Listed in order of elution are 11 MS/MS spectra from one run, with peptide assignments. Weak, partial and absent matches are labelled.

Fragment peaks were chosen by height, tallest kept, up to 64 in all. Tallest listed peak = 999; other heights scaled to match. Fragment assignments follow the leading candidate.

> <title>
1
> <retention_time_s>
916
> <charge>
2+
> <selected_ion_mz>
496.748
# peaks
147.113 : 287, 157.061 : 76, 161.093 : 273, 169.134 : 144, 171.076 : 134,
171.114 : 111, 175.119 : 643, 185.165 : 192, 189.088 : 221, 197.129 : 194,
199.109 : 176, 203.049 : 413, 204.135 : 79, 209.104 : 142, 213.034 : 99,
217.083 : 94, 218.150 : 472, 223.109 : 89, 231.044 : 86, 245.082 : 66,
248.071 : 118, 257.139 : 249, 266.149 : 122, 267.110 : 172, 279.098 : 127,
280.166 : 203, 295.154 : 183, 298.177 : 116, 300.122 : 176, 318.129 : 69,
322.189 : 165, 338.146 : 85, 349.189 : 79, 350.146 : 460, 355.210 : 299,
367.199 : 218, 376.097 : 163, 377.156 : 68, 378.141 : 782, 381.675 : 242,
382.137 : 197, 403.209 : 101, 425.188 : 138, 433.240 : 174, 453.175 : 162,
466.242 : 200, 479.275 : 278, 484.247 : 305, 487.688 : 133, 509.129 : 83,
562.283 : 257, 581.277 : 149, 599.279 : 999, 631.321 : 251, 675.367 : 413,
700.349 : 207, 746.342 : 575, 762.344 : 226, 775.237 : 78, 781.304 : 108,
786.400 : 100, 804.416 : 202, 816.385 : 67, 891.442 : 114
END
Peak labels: 147.113 is y1+ | 161.093 is a2+ | 171.076 is b2-H2O+ | 189.088 is b2+ | 218.150 is y2+ | 300.122 is b3-H2O+ | 318.129 is b3+ | 433.240 is y4+ | 562.283 is y5+ | 675.367 is y6+ | 786.400 is y7-H2O+ | 804.416 is y7+ | 891.442 is y8+
Sequence: TSEIQ(deam)SQAK
Conf.: 0.98
Mods: deamidation on Q5
Calculated mass: 991.4822 Da
Backbone bonds with an ion: 7 of 8
Order not fixed by the main ion series: S6-Q7

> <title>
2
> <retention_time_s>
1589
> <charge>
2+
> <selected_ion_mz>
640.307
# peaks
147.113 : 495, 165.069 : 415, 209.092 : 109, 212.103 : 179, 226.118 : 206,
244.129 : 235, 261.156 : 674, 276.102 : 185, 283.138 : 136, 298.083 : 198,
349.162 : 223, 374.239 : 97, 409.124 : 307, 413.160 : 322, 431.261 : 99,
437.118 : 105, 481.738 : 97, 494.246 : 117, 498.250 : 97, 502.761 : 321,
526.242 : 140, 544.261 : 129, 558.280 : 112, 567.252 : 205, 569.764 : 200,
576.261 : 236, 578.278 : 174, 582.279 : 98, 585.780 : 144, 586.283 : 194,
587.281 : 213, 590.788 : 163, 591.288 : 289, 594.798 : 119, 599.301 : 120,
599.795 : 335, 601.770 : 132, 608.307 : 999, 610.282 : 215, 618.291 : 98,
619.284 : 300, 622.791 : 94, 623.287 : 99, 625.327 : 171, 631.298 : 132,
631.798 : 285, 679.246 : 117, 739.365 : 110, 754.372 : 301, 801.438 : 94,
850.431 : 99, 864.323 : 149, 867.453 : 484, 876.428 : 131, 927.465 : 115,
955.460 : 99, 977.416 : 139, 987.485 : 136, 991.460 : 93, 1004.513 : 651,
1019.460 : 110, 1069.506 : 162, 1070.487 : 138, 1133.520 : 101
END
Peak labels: 147.113 is y1+ | 212.103 is b2-CH4SO+ | 244.129 is y2-NH3+ | 261.156 is y2+ | 276.102 is b2+ | 349.162 is b3-CH4SO+ | 374.239 is y3+ | 413.160 is b3+ | 494.246 is y8-NH3++ | 498.250 is a4+ | 502.761 is y8++ | 526.242 is b4+ | 558.280 is y9-NH3++ | 567.252 is b9++ | 608.307 is precursor-CH4SO++ | 631.298 is precursor-H2O++ | 631.798 is precursor-NH3++ | 754.372 is y6+ | 850.431 is y7-NH3+ | 867.453 is y7+ | 955.460 is b8-CH4SO+ | 987.485 is y8-NH3+ | 991.460 is a8+ | 1004.513 is y8+ | 1019.460 is b8+ | 1069.506 is b9-CH4SO+
Sequence: M(ox)QHLEQTLNK with a sodium ion in place of a proton (+21.982 Da); the site is not settled
Conf.: 0.90

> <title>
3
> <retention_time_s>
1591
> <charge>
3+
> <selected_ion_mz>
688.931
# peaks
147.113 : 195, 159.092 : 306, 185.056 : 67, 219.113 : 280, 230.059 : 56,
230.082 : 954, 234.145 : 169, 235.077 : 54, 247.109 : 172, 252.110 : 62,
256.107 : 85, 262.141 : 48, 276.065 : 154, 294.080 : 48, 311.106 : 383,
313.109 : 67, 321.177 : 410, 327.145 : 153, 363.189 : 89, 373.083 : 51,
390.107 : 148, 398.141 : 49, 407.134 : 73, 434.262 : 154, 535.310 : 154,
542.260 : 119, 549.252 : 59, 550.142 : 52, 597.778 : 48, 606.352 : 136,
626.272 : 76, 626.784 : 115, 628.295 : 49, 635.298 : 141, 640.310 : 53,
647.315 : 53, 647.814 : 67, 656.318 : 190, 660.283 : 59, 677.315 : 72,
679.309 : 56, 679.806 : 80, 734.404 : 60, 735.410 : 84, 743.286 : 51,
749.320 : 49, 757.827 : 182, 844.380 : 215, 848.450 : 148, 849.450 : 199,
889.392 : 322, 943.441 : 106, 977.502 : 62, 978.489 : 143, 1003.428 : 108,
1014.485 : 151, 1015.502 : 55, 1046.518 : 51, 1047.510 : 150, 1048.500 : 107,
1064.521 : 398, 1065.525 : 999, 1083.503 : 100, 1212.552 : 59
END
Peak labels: 147.113 is y1+ | 262.141 is y2+ | 276.065 is b2+ | 363.189 is y3+ | 373.083 is b3-NH3+ | 390.107 is b3+ | 549.252 is y5+ | 550.142 is b4+ | 660.283 is y6-NH3+ | 677.315 is y6+ | 749.320 is y13-NH3++ | 757.827 is y13++ | 889.392 is y8+ | 1003.428 is y9+
Sequence: C(cam)DNC(cam)PYNHNPDQADTDK isolated at M+1
Conf.: 0.99
Mods: carbamidomethylation on C1 and carbamidomethylation on C4
Calculated mass: 2062.7745 Da
Backbone bonds with an ion: 10 of 16
Order not fixed by the main ion series: C1-D2, P5-H8, P10-D11, A13-D14

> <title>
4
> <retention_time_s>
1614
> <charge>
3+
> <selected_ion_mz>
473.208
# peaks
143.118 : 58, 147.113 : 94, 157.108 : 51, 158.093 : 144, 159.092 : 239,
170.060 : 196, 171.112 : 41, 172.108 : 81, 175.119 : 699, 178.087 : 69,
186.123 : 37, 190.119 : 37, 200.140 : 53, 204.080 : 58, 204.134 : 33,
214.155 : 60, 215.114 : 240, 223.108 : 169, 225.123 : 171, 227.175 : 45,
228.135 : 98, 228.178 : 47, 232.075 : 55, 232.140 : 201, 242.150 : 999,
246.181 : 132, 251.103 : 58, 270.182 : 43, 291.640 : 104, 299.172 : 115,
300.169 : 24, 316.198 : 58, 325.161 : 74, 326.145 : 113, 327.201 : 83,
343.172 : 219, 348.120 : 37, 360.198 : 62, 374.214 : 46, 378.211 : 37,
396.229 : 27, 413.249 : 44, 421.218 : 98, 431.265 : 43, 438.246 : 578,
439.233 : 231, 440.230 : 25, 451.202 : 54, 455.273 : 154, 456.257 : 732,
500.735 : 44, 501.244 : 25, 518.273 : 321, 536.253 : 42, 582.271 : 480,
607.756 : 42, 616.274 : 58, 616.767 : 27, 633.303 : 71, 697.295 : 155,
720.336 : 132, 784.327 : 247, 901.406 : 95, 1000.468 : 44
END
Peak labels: 147.113 is y1+ | 159.092 is Imm-W | 343.172 is y5++ | 451.202 is y7++ | 500.735 is y8++ | 536.253 is y9++ | 607.756 is y10-NH3++ | 616.274 is y10++ | 901.406 is y7+ | 1000.468 is y8+
Sequence: WC(cam)AVSEH(cam)ENTK
Conf.: 0.30
Could also be: WC(cam)AVSEHE(cam)NTK, 0.05

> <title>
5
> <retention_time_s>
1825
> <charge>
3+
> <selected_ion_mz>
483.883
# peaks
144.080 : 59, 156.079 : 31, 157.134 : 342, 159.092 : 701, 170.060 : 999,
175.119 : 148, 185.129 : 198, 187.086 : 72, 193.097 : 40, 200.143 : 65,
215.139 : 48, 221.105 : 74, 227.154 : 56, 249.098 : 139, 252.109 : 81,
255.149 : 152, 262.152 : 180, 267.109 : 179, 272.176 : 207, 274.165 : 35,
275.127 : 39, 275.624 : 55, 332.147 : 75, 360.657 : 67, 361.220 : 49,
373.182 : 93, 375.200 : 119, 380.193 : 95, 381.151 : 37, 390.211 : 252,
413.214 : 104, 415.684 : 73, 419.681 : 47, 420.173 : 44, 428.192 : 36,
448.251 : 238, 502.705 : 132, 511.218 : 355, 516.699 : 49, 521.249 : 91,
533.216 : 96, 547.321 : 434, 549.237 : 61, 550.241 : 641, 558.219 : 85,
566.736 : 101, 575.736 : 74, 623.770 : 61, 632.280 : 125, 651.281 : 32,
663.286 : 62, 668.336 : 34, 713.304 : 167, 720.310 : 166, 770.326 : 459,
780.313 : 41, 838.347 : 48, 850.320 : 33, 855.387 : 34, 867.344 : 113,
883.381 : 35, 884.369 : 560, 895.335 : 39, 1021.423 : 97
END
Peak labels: 159.092 is Imm-W | 175.119 is y1+ | 252.109 is internal HN | 262.152 is y2+ | 267.109 is y4-NH3++ | 272.176 is a2+ | 275.624 is y4++ | 332.147 is b5-NH3++ | 360.657 is b6-NH3++ | 373.182 is y3-NH3+ | 380.193 is internal IEH | 381.151 is internal EHN | 390.211 is y3+ | 502.705 is y8-NH3++ | 511.218 is y8++ | 533.216 is y4-NH3+ | 550.241 is y4+ | 566.736 is y9-H2O++ | 575.736 is y9++ | 623.770 is y10-NH3++ | 632.280 is y10++ | 663.286 is b5-NH3+ | 713.304 is y5+ | 720.310 is b6-NH3+ | 770.326 is y6+ | 867.344 is y7-NH3+ | 883.381 is b7-NH3+ | 884.369 is y7+ | 1021.423 is y8+
Sequence: WIEHNGYC(cam)QSR
Conf.: 0.99
Mods: carbamidomethylation on C8
Calculated mass: 1448.6255 Da
Backbone bonds with an ion: 10 of 10
Order not fixed by the main ion series: none

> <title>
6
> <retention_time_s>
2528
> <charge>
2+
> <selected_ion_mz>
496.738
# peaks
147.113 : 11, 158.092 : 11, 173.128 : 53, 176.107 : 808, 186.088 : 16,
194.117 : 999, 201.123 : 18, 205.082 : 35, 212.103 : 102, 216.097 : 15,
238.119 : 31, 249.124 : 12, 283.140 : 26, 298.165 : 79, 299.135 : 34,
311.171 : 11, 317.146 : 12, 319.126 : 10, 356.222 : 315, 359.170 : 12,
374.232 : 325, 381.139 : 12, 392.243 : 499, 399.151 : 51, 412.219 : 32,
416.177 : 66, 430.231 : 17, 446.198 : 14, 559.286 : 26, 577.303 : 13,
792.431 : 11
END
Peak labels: 173.128 is a2+ | 201.123 is b2+ | 205.082 is y2+ | 311.171 is b3-H2O+ | 319.126 is y3+ | 399.151 is y4-NH3+ | 412.219 is b4-H2O+ | 416.177 is y4+ | 430.231 is b4+ | 559.286 is b5-H2O+ | 577.303 is b5+
Sequence: LSQTFPNAD
Conf.: 0.90
Mods: none
Calculated mass: 991.4611 Da
Backbone bonds with an ion: 5 of 8
Order not fixed by the main ion series: L1-S2, Q3-T4, A8-D9

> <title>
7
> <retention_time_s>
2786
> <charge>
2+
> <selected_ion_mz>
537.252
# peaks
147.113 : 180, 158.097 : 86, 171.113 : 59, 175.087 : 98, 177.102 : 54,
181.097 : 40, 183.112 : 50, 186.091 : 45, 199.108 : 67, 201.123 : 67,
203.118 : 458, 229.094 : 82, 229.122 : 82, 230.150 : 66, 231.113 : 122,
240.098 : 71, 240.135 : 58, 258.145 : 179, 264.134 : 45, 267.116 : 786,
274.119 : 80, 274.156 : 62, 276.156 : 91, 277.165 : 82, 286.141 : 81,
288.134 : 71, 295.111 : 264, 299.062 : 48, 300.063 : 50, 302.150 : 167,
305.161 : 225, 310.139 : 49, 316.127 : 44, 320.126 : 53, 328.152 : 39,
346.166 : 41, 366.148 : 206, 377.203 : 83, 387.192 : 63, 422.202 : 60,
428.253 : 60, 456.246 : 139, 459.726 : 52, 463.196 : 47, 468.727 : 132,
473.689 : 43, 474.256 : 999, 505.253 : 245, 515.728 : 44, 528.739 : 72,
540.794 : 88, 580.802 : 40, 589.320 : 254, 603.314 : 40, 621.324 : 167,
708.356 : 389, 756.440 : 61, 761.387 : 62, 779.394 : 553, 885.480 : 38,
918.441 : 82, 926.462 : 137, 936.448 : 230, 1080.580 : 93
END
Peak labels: 147.113 is y1+ | 171.113 is internal PT-CO | 181.097 is internal PT-H2O | 199.108 is internal PT | 231.113 is b2-CH4SO+ | 258.145 is y2-H2O+ | 267.116 is a2+ | 276.156 is y2+ | 295.111 is b2+ | 302.150 is b3-CH4SO+ | 310.139 is internal PTT(fo)-H2O | 328.152 is internal PTT(fo) | 346.166 is y6-NH3++ | 366.148 is b3+ | 377.203 is y3+ | 456.246 is y4-H2O+ | 474.256 is y4+ | 505.253 is precursor-CH4SO++ | 528.739 is precursor-NH3++ | 603.314 is y5-H2O+ | 621.324 is y5+ | 708.356 is y6+ | 761.387 is y7-H2O+ | 779.394 is y7+ | 926.462 is y8+
Sequence: M(ox)FASFPTT(fo)K
Conf.: 0.80
Could also be: M(ox)FASFPT(fo)TK, 0.10

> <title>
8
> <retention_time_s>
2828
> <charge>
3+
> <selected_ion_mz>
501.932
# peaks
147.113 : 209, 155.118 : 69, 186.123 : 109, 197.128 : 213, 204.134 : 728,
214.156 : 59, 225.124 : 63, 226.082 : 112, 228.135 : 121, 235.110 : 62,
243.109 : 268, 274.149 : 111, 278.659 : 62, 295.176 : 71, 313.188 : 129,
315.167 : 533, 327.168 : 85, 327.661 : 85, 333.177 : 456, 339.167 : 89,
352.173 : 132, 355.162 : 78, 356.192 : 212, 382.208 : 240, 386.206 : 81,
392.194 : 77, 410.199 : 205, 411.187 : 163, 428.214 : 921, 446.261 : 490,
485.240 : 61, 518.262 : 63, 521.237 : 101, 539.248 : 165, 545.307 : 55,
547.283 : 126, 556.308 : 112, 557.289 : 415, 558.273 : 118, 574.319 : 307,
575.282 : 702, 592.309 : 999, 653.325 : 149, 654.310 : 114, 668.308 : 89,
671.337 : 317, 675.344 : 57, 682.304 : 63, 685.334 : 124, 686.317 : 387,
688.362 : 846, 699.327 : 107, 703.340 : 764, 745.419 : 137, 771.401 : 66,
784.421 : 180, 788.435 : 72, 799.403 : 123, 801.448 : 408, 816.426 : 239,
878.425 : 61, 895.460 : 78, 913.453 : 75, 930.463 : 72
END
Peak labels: 147.113 is y1+ | 155.118 is b1+ | 186.123 is y2-H2O+ | 204.134 is y2+ | 228.135 is internal LN | 243.109 is internal NQ | 278.659 is y5-H2O++ | 295.176 is b3-H2O+ | 313.188 is b3+ | 315.167 is y3-H2O+ | 333.177 is y3+ | 352.173 is b6++ | 356.192 is internal QLN | 410.199 is b4-H2O+ | 411.187 is b4-NH3+ | 428.214 is b4+ | 446.261 is y4+ | 556.308 is y5-H2O+ | 557.289 is y5-NH3+ | 574.319 is y5+ | 575.282 is b5+ | 671.337 is y6-NH3+ | 675.344 is y12++ | 685.334 is b6-H2O+ | 686.317 is b6-NH3+ | 688.362 is y6+ | 703.340 is b6+ | 784.421 is y7-NH3+ | 788.435 is a7+ | 799.403 is b7-NH3+ | 801.448 is y7+ | 816.426 is b7+ | 930.463 is b8+
Sequence: (+26)-KGTDFQLNQLEGK
Conf.: 0.90
Mods: an acetaldehyde adduct on the N-terminus
Calculated mass: 1502.7729 Da
Backbone bonds with an ion: 11 of 12
Order not fixed by the main ion series: G2-T3

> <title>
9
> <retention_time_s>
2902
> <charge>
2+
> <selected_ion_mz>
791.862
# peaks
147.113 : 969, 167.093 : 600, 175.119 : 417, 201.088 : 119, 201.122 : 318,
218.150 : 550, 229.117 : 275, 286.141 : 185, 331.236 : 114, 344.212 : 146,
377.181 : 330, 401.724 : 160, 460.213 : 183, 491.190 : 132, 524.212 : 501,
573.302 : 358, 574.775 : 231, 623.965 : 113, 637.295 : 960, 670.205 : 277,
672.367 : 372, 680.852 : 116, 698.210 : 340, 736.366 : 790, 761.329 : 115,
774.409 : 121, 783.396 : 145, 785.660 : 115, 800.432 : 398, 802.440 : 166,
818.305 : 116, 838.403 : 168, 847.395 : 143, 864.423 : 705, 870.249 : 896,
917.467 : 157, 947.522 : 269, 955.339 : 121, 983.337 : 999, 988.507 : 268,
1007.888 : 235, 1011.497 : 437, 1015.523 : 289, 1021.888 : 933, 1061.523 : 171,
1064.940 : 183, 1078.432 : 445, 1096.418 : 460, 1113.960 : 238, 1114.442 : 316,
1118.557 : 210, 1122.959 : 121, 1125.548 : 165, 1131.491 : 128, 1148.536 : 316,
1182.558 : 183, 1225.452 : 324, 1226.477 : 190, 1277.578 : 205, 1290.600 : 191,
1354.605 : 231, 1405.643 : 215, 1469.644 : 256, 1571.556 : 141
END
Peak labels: 175.119 is y1+ | 201.122 is a2+ | 229.117 is b2+ | 286.141 is b3+ | 377.181 is y3+ | 460.213 is y4-CH4SO+ | 524.212 is y4+ | 573.302 is y5-CH4SO+ | 637.295 is y5+ | 672.367 is y6-CH4SO+ | 736.366 is y6+ | 800.432 is y7-CH4SO+ | 847.395 is y7-NH3+ | 864.423 is y7+ | 1011.497 is y8+ | 1118.557 is y10-CH4SO+ | 1125.548 is y9+ | 1182.558 is y10+ | 1290.600 is y12-CH4SO+ | 1354.605 is y12+ | 1405.643 is y13-CH4SO+ | 1469.644 is y13+
Sequence: IDGN(deam)GNFQVLM(ox)SDR
Conf.: 0.99
Mods: deamidation on N4 and oxidation on M11
Calculated mass: 1581.7093 Da
Backbone bonds with an ion: 12 of 13
Order not fixed by the main ion series: S12-D13

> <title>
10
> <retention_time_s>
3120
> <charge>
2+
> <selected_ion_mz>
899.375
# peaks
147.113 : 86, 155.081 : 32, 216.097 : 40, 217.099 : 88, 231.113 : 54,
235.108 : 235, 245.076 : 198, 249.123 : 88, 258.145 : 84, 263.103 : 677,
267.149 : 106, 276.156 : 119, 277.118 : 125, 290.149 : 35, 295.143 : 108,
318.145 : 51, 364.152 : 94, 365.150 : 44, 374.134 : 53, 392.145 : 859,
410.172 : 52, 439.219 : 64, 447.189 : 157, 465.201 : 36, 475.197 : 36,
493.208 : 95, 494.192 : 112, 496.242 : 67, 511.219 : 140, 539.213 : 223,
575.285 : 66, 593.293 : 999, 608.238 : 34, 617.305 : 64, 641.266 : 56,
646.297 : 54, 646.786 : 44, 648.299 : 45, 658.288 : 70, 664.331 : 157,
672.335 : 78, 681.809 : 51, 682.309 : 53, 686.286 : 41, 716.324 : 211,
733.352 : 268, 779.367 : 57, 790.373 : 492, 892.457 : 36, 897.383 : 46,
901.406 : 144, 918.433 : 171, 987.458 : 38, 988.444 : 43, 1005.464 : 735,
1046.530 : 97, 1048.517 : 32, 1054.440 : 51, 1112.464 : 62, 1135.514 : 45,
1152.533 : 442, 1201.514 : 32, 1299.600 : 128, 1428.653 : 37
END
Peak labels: no assignments
Sequence: no reliable match

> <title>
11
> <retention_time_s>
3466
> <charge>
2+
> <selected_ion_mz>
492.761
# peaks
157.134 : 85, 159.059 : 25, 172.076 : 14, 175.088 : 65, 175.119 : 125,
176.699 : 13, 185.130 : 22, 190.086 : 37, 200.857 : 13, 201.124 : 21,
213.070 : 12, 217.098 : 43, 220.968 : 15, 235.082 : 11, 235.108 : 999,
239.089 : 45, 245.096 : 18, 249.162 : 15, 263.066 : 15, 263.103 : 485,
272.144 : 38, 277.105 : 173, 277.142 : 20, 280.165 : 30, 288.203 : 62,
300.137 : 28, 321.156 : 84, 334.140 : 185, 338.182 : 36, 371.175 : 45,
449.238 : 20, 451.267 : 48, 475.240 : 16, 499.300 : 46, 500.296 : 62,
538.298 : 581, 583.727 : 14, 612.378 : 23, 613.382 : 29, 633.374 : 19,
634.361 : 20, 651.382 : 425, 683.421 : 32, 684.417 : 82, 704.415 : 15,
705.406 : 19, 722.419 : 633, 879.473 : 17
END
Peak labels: 157.134 is internal AI-CO | 175.119 is y1+ | 185.130 is internal AI | 201.124 is internal IS | 235.108 is a2+ | 263.103 is b2+ | 321.156 is y2-NH3+ | 334.140 is b3+ | 338.182 is y2+ | 451.267 is y3+ | 538.298 is y4+ | 633.374 is y5-H2O+ | 634.361 is y5-NH3+ | 651.382 is y5+ | 704.415 is y6-H2O+ | 722.419 is y6+
Sequence: DFAISLYR
Conf.: 0.99
Mods: none
Calculated mass: 983.5076 Da
Backbone bonds with an ion: 6 of 7
Order not fixed by the main ion series: D1-F2

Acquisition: The sample originates from Mus musculus. The study asks how loss of the intracellular protein disulphide isomerase ERp5 (Pdia6) affects platelet ER stress and secretion, using mice with a platelet-specific ERp5 knockout (Pf4Cre+/ERp5fl/fl) and wild-type controls. Platelet lysates and thrombin-activated releasates were profiled by label-free proteomics. Washed mouse platelets stimulated with thrombin (0.5 U/ml, 5 min); releasate and pellet lysed in SDC, reduced, alkylated, trypsin-digested, StageTip cleanup; nanoLC C18 50 cm, 70 min gradient, Orbitrap DDA top-20 HCD. The sample: genotype: wild type; material: platelet releasate; treatment: thrombin 0.5 U/ml; time: 5 min; sex: male. Enzyme used for proteolysis: trypsin. Run on Q Exactive HF, fragmented with HCD.